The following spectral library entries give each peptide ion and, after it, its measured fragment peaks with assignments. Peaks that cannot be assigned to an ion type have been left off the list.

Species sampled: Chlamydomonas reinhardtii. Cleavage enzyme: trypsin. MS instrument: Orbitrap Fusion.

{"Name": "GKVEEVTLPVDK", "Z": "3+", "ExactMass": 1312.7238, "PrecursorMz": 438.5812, "mz_values": [129.102,130.086,147.113,169.133,186.123,187.144,197.128,201.123,215.139,229.634,262.139,267.181,312.154,330.165,358.161,361.208,372.199,396.224,414.234,440.249,458.260,525.267,543.276,571.344,614.348,642.344,672.392,725.384,743.393], "intensity_values": [17.3,6.9,9.6,17.2,8.4,10.1,4.4,9.4,6.2,25.9,45.4,7.1,18.1,11.3,5.3,12.1,6.1,6.4,4.5,6.1,100.0,8.2,15.5,17.6,4.9,11.5,19.5,21.6,12.4], "annotation": ["y1-H2O","y1-NH3","y1","PV-CO internal","b2","TL-CO internal","PV internal","VT internal","TL internal","y4(2+)","y2","b3-H2O","PVD internal","EVT internal","VEE internal","y3","b7(2+)","b4-H2O","b4","y4-H2O","y4","b5-H2O","b5","y5","a6","b6","y6","b7-H2O","b7"]}
Est. probability: 0.99

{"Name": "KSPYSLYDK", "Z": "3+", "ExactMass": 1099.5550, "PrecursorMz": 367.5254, "mz_values": [129.102,130.086,136.076,147.113,157.097,173.128,185.092,198.124,199.108,201.123,216.134,233.092,233.128,244.129,245.113,251.102,261.123,262.139,279.097,295.176,296.160,313.187,330.144,348.155,407.191,425.202,435.187,459.224,476.250,538.287,545.272,563.282,625.319], "intensity_values": [31.1,20.5,100.0,30.8,4.2,19.0,7.4,11.3,3.8,3.6,5.9,5.9,14.3,5.3,4.0,6.9,12.2,51.0,5.1,2.9,4.4,7.7,10.8,17.5,2.9,45.4,6.2,4.6,5.9,12.6,7.5,5.2,11.8], "annotation": ["y1-H2O","y1-NH3","Imm-Y","y1","b3(2+)","SL-CO internal","SP internal","b2-H2O","b2-NH3","SL internal","b2","YS-H2O internal","PY-CO internal","y2-H2O","y2-NH3","YS internal","PY internal","y2","YD internal","b3-H2O","b3-NH3","b3","SPY-H2O internal","SPY internal","y3-H2O","y3","SPYS internal","b4-NH3","b4","y4","b5-H2O","b5","y5"]}
Est. probability: 0.99